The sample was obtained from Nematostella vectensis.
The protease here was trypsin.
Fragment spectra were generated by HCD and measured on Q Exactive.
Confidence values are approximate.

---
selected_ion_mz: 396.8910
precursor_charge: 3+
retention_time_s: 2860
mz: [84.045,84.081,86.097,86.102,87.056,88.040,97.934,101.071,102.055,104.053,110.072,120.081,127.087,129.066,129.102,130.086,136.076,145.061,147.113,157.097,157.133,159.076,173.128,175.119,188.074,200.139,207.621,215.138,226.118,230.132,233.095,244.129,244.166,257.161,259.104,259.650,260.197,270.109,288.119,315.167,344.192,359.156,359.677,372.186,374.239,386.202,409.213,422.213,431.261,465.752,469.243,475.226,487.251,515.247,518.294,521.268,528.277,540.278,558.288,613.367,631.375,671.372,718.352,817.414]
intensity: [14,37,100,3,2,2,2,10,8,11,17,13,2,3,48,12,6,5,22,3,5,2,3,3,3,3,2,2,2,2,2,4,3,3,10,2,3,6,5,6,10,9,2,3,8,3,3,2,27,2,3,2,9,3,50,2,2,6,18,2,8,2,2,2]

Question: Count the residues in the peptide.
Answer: 13 residues long.

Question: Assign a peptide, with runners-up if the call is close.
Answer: AKDTAALSGGGLK (prob. 0.99)

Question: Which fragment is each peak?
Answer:
86.097	imm L/I
518.294	y6
129.102	y1-H2O
84.081	imm K-NH3
431.261	y5
147.113	y1
558.288	b6
130.086	y1-NH3
259.104	SGGG internal
487.251	b5
359.156	DTAA internal
631.375	y7
374.239	y4
540.278	b6-H2O
315.167	b3
270.109	DTA-H2O internal
288.119	DTA internal
145.061	SG internal
244.129	b5^2
200.139	b2
260.197	y2
469.243	b5-H2O
259.650	y6^2
88.040	imm D
671.372	b7
207.621	y5-NH3^2
613.367	y7-H2O

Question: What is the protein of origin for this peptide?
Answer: Sorting nexin-2 (NEMVEDRAFT_v1g134716, A7SW17), residues 142 to 154.

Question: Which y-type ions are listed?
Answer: y1, y2, y4, y5, y6 and y7.

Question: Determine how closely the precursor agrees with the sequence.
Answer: We calculate m/z 396.8909, so the error is +0.1 ppm.

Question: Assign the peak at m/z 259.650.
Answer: The ion observed at m/z 259.650 is y6^2. It represents the last 6 residues (SGGGLK), charge 2+.